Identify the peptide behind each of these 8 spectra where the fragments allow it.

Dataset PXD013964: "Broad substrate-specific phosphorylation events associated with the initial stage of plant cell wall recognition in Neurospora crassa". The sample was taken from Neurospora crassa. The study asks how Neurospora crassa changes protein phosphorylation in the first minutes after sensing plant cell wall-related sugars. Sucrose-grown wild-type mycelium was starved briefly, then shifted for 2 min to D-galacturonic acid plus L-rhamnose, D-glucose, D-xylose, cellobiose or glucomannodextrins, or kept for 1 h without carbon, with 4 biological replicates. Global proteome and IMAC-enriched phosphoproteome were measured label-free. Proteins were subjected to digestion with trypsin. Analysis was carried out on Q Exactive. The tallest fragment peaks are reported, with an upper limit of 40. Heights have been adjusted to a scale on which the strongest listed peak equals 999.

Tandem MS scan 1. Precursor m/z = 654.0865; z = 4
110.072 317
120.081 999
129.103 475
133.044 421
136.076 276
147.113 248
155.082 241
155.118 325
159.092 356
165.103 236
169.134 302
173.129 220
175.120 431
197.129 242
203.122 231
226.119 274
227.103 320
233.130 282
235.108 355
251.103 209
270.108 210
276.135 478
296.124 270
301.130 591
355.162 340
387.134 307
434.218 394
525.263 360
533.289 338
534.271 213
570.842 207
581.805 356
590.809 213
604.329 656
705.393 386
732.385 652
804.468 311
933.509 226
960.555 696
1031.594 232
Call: YHSLAGTHVTLPEC[Carbamidomethyl]LEVTSWIAK as its M+1 isotope
Match confidence: highly likely
Precursor neutral mass: 2612.317 Da (M+1 peak)
Residues whose order the peaks leave open: Y1-H2, S3-T10, P12-L15, T18-A22
Fragment matches:
147.113 → y1
705.393 → y6
804.468 → y7
933.509 → y8
301.130 → b2
534.271 → b10^2
590.809 → b11^2
129.103 → y1-H2O
525.263 → b10-H2O^2
581.805 → b11-H2O^2
387.134 → int(PEC[Carbamidomethyl])
110.072 → Imm-H
133.044 → Imm-C(cam)
136.076 → Imm-Y
159.092 → Imm-W

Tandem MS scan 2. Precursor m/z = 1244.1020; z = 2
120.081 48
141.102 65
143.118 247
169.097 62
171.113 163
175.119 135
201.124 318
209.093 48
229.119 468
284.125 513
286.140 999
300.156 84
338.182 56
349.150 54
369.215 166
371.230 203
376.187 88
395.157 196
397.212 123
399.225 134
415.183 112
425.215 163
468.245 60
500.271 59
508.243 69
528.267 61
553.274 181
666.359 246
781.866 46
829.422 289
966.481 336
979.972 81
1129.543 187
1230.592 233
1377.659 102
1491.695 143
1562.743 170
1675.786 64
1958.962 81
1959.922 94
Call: DLGIEPADIANFTYHYLQSYR as its M+1 isotope
Match confidence: almost certain
Precursor neutral mass: 2486.189 Da (M+1 peak)
Residues whose order the peaks leave open: D1-L2, P6-I9
Fragment matches:
175.119 → y1
338.182 → y2
425.215 → y3
553.274 → y4
666.359 → y5
829.422 → y6
966.481 → y7
1129.543 → y8
1230.592 → y9
1377.659 → y10
1491.695 → y11
1562.743 → y12
979.972 → y16^2
229.119 → b2
286.140 → b3
399.225 → b4
528.267 → b5
201.124 → a2
371.230 → a4
500.271 → a5
141.102 → int(PA-CO)
143.118 → int(LG-CO)
169.097 → int(PA)
171.113 → int(LG)
284.125 → int(PAD)
300.156 → int(GIE)
397.212 → int(GIEP)
468.245 → int(PADIA)
120.081 → Imm-F

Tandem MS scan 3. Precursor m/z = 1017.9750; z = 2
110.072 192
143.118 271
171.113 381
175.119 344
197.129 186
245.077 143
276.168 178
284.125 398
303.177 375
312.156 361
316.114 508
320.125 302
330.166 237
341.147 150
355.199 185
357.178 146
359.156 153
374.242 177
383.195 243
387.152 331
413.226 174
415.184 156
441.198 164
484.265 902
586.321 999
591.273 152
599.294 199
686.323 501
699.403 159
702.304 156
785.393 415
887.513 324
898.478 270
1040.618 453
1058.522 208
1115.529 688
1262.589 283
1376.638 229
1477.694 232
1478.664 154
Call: VAEDAATNFGC[Carbamidomethyl]IVSDAHTR as its M+1 isotope
Match confidence: almost certain
Precursor neutral mass: 2033.935 Da (M+1 peak)
Residues whose order the peaks leave open: V1-A2, E3-D4
Fragment matches:
175.119 → y1
276.168 → y2
413.226 → y3
484.265 → y4
599.294 → y5
686.323 → y6
785.393 → y7
898.478 → y8
1058.522 → y9
1115.529 → y10
1262.589 → y11
1376.638 → y12
1477.694 → y13
171.113 → b2
415.184 → b4
143.118 → a2
245.077 → int(ED)
316.114 → int(AED)
359.156 → int(DAAT)
387.152 → int(AEDA)
110.072 → Imm-H

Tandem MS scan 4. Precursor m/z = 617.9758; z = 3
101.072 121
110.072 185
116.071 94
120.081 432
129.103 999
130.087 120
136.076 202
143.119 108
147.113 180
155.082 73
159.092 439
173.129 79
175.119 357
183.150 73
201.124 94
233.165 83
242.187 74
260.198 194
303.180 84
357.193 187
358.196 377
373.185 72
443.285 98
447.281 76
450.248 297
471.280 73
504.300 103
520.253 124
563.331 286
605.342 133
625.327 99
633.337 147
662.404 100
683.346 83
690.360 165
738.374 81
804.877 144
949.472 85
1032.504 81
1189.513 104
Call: RSEFLGPDGDDVIFAGR as its M+1 isotope
Match confidence: almost certain
Precursor neutral mass: 1850.906 Da (M+1 peak)
Residues whose order the peaks leave open: R1-E3, P7-D8, G9-D11, A15-G16
Fragment matches:
175.119 → y1
303.180 → y3
450.248 → y4
563.331 → y5
662.404 → y6
949.472 → y9
373.185 → b3
520.253 → b4
633.337 → b5
690.360 → b6
1189.513 → b11
605.342 → a5
120.081 → Imm-F

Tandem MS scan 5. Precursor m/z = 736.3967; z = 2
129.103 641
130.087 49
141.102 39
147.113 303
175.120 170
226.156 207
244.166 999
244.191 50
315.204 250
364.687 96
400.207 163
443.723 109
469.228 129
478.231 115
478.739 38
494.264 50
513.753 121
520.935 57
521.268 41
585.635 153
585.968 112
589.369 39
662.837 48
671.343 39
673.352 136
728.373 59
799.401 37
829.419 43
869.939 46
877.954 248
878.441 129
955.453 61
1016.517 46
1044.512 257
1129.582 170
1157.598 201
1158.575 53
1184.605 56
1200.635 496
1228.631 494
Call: RATGGEVGASSALAPK
Match confidence: almost certain
Precursor neutral mass: 1470.779 Da
Residues whose order the peaks leave open: R1-V7, S11-A12
Fragment matches:
147.113 → y1
244.166 → y2
315.204 → y3
671.343 → b7
728.373 → b8
364.687 → b8^2
799.401 → b9
400.207 → b9^2
443.723 → b10^2
1044.512 → b12
1157.598 → b13
1228.631 → b14
129.103 → y1-H2O
130.087 → y1-NH3
226.156 → y2-H2O
955.453 → b11-H2O
478.231 → b11-H2O^2
513.753 → b12-H2O^2
1016.517 → a12
1200.635 → a14

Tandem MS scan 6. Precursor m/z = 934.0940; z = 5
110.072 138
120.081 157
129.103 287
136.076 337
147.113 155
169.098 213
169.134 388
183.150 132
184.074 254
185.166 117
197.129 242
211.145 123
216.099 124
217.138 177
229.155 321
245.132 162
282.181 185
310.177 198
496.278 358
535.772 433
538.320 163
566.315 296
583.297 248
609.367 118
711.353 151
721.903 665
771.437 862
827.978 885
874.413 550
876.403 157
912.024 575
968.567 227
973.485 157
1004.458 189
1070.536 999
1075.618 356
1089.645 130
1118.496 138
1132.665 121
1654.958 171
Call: MILAHPDRVPLAQVLPALVDLLPLKEDYEENTPVYQC[Carbamidomethyl]IYK as its M+2 isotope
Match confidence: about even
Also possible: MILAHPDRVPLAQVLPALVDLLPLKEDYEEN[Deamidated]TPVYQC[Carbamidomethyl]IYK as its M+1 isotope [less likely]
Precursor neutral mass: 4665.434 Da (M+2 peak)
Fragment matches (best match):
147.113 → y1
310.177 → y2
583.297 → y4
711.353 → y5
874.413 → y6
973.485 → y7
1070.536 → y8
535.772 → y8^2
245.132 → b2
566.315 → b5
721.903 → b13^2
771.437 → b14^2
1654.958 → b15
827.978 → b15^2
912.024 → b17^2
968.567 → b18^2
1075.618 → b20^2
129.103 → y1-H2O
217.138 → a2
538.320 → a5
169.098 → int(PA)
169.134 → int(VP-CO)
183.150 → int(PL-CO)
197.129 → int(VP)
211.145 → int(PL)
216.099 → int(NT)
282.181 → int(PLA)
496.278 → int(PALVD)
609.367 → int(PALVDL)
110.072 → Imm-H
136.076 → Imm-Y

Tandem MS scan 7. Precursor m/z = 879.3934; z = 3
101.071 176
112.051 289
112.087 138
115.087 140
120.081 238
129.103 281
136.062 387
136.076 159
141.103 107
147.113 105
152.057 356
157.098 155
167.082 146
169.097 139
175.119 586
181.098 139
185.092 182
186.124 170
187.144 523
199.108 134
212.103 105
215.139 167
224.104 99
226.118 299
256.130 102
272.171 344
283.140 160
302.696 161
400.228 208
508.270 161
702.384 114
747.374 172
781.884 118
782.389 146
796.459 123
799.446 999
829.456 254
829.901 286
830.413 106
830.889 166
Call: TISDPQHTN[Deamidated]S[Phospho]MSPSSSVPGTLNAAR
Match confidence: less likely
Also possible: TISDPQHTNSMS[Phospho]PSSSVPGTLNAAR as its M+1 isotope [less likely]
Precursor neutral mass: 2635.158 Da
Fragment matches (best match):
175.119 → y1
702.384 → y7
799.446 → y8
400.228 → y8^2
215.139 → b2
829.901 → y17-H3PO4^2
187.144 → a2
256.130 → int(PGT)
101.071 → Imm-Q
112.087 → Imm-R-NH3

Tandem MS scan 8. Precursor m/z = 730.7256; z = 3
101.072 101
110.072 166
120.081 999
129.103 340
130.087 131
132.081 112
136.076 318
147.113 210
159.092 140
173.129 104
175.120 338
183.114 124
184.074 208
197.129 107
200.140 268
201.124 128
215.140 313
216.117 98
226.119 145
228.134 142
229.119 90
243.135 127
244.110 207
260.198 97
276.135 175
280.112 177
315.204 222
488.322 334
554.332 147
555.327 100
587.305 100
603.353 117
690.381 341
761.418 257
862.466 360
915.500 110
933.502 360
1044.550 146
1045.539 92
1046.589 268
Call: EIFQNIQNGVLATASDSLIR as its M+1 isotope
Match confidence: more likely than not
Also possible: EIFQNIQN[Deamidated]GVLATASDSLIR [less likely]
Precursor neutral mass: 2189.155 Da (M+1 peak)
Fragment matches (best match):
175.120 → y1
488.322 → y4
603.353 → y5
690.381 → y6
761.418 → y7
862.466 → y8
933.502 → y9
1046.589 → y10
243.135 → b2
915.500 → y9-H2O
215.140 → a2
173.129 → int(SL-CO)
183.114 → int(SL-H2O)
200.140 → int(NI-CO)
201.124 → int(SL)
228.134 → int(NI)
276.135 → int(FQ)
101.072 → Imm-Q
120.081 → Imm-F